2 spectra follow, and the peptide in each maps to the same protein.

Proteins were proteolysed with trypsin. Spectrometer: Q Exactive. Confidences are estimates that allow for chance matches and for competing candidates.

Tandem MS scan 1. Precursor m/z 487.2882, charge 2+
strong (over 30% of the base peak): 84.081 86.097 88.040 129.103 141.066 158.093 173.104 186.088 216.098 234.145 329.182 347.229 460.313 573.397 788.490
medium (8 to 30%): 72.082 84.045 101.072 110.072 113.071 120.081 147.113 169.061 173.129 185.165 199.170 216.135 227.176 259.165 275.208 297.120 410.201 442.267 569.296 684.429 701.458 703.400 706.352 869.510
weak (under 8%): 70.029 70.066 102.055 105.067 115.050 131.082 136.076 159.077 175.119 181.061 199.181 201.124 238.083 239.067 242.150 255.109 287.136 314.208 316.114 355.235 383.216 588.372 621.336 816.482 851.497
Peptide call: NASQIILSK
Confidence: 99%
Fragment matches:
ion	m/z
y1	147.113
y2	234.145
y3	347.229
y4	460.313
y5	573.397
y6	701.458
y7	788.490
b2	186.088
y1-H2O	129.103
y2-H2O	216.135
y6-NH3	684.429
b2-NH3	169.061
b3-H2O	255.109
a2	158.093
AS-CO internal	131.082
AS-H2O internal	141.066
AS internal	159.077
LS-CO internal	173.129
II-CO internal	199.181
LS internal	201.124
SQ internal	216.098
II internal	227.176
QI internal	242.150
ASQ internal	287.136
ILS internal	314.208
SQI internal	329.182
QII internal	355.235
SQII internal	442.267
immonium Q-NH3	84.045
immonium K-NH3	84.081
immonium L/I	86.097
immonium Q	101.072

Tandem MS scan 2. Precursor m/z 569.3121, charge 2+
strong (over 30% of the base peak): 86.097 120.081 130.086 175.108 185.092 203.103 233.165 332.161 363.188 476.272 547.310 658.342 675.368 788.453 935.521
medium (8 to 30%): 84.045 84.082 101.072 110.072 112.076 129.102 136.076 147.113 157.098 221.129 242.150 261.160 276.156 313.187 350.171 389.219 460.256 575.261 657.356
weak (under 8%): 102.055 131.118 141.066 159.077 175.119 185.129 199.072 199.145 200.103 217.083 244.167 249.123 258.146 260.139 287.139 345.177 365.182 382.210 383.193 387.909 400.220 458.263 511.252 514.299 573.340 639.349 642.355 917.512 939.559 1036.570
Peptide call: TTFIQALSEK
Confidence: 99%
Fragment matches:
ion	m/z
y1	147.113
y2	276.156
y3	363.188
y4	476.272
y5	547.310
y6	675.368
y7	788.453
y8	935.521
y9	1036.570
b2	203.103
b3	350.171
y1-H2O	129.102
y1-NH3	130.086
y2-H2O	258.146
y3-H2O	345.177
y4-H2O	458.263
y6-H2O	657.356
y6-NH3	658.342
y8-H2O	917.512
b2-H2O	185.092
b3-H2O	332.161
a2	175.108
AL internal	185.129
SE-H2O internal	199.072
QA internal	200.103
SE internal	217.083
TF-CO internal	221.129
FI-CO internal	233.165
IQ internal	242.150
TF internal	249.123
FI internal	261.160
IQA internal	313.187
FIQ internal	389.219
QALS internal	400.220
FIQA internal	460.256
immonium E-H2O	84.045
immonium K-NH3	84.082
immonium L/I	86.097
immonium Q	101.072
immonium E	102.055
immonium F	120.081

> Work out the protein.
CobW/P47K family protein (FUT82_05620, A0A0B7GWV0, Treponema phagedenis).

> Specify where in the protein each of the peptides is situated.
TTFIQALSEK (15-24), NASQIILSK (141-149).

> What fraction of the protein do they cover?
Covered: 19 of 296 residues = 6%.